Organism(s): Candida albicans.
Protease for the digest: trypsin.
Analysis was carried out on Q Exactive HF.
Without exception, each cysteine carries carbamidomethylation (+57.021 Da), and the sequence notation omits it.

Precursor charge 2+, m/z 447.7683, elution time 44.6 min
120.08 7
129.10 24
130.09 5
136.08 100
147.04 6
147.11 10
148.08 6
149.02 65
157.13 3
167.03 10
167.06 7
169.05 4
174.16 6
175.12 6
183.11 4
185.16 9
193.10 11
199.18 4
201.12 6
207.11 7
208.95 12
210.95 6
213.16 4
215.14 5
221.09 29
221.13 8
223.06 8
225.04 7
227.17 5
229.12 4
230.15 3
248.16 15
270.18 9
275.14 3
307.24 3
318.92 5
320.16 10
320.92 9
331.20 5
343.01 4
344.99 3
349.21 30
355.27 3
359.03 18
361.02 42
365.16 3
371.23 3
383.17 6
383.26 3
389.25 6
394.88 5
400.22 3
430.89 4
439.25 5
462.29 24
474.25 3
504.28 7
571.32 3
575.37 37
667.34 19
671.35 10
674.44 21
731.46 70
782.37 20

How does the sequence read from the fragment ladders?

The uncharged mass of the precursor at m/z 447.7683 (2+) is 893.522 Da.

y series from the C-terminal end, starting value H2O + H+ (19.018):
y1 147.11: +128.09 = K
y2 248.16: +101.05 = T
y3 349.21: +101.05 = T
y4 462.29: +113.08 = L/I
y5 575.37: +113.08 = L/I
y6 674.44: +99.07 = V
y7 731.46: +57.02 = G
Final y -> MH+: 163.07 = Y

b ions in order from the N-terminus, measured from a proton (1.007):
b2 221.09: +220.08 = a gap (could be G + Y, in either order)
b3 320.16: +99.07 = V

The peptide that matches is YGVLITTK, with a calculated mass of 893.522 Da. Telling L from I takes more than these masses.

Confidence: 99%
Peak identities: y1 = 147.11; y2 = 248.16; y3 = 349.21; y4 = 462.29; y5 = 575.37; y6 = 674.44; y7 = 731.46; b2 = 221.09; b3 = 320.16; y1-H2O = 129.10; y1-NH3 = 130.09; y2-H2O = 230.15; y3-H2O = 331.20; a2 = 193.10; precursor-NH3^2+ = 439.25; internal-VL-CO = 185.16; internal-LI-CO = 199.18; internal-VL = 213.16; internal-IT = 215.14; internal-LI = 227.17; internal-GVL = 270.18; internal-GVLI = 383.26; Imm-Y = 136.08